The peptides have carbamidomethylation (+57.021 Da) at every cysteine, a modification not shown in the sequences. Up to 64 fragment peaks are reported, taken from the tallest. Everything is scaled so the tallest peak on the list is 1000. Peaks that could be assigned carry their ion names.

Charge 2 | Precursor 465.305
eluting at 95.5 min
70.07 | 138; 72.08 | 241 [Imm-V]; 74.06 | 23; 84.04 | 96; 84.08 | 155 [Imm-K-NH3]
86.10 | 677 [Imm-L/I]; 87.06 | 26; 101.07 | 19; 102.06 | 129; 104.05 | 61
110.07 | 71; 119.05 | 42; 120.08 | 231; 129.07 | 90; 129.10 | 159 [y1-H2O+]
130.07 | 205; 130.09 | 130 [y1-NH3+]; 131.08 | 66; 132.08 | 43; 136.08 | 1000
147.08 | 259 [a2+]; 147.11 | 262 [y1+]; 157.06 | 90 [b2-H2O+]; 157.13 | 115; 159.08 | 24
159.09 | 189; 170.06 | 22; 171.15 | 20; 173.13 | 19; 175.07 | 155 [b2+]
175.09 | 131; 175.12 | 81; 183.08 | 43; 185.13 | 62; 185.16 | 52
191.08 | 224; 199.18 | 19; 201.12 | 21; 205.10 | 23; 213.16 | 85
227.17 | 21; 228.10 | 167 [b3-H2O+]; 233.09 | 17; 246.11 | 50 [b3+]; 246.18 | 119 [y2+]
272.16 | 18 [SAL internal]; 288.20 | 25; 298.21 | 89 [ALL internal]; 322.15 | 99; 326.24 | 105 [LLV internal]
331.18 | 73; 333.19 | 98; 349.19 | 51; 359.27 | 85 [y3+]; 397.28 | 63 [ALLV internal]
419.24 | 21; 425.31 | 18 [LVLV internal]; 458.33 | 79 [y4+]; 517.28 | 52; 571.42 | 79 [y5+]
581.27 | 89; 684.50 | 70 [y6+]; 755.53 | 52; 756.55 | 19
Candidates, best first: {"SSALLVLVK": "99%"}
Modified residues: none | Monoisotopic mass: 928.5957 Da | Bond coverage: 7 of 8 | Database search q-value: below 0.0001 | Order not fixed by the main ion series: none

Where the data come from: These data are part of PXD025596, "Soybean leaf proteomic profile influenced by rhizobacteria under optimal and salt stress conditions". The sample was taken from Glycine max. Proteins were proteolysed with trypsin. Source instrument: Q Exactive HF.